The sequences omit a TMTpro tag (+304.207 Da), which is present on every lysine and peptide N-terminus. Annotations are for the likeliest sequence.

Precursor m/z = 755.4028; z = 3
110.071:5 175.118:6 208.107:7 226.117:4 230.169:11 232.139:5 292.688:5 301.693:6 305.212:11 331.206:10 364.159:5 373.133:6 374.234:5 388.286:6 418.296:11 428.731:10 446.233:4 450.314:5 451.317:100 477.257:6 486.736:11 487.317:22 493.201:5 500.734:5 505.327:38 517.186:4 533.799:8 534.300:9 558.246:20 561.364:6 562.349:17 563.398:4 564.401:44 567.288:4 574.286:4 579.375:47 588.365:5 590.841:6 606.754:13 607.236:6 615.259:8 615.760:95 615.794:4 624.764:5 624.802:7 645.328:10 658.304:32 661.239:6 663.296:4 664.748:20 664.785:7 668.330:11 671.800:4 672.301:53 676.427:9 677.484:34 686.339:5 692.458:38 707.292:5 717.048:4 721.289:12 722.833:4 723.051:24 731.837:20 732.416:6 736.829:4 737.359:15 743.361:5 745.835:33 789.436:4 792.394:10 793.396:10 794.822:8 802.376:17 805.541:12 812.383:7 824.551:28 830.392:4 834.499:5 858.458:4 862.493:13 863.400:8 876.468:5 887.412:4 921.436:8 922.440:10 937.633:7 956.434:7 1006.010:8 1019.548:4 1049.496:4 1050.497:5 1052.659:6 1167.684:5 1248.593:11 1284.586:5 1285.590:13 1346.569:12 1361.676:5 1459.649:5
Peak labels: y1 451.317, y2 579.375, y3 692.458, b2-H3PO4 487.317, y2-NH3 562.349, b10 1346.569, y4 805.541, whole tag 305.212, b3-H2O 668.330, b10-H3PO4 1248.593, b5-H2O 812.383, b7-H2O 956.434, internal QED 373.133, y2-H2O 561.364, b5-H3PO4 732.416, b3-H3PO4 588.365, b3 686.339, b11 1459.649, b7-H3PO4 876.468, b4 743.361, b11-H3PO4 1361.676, b6 887.412, b6-H3PO4 789.436, b5 830.392, b2-H2O 567.288
Top candidate: S(ph)LTGSGSQEDLLLQK
Chance of being right: 75%
Close rivals: SLT(ph)GSGSQEDLLLQK - 25%
The site of the modification is ambiguous.

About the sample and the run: Recorded for this sample: fraction: 7. The protein sample was treated with trypsin for digestion. Fragmentation was carried out by HCD.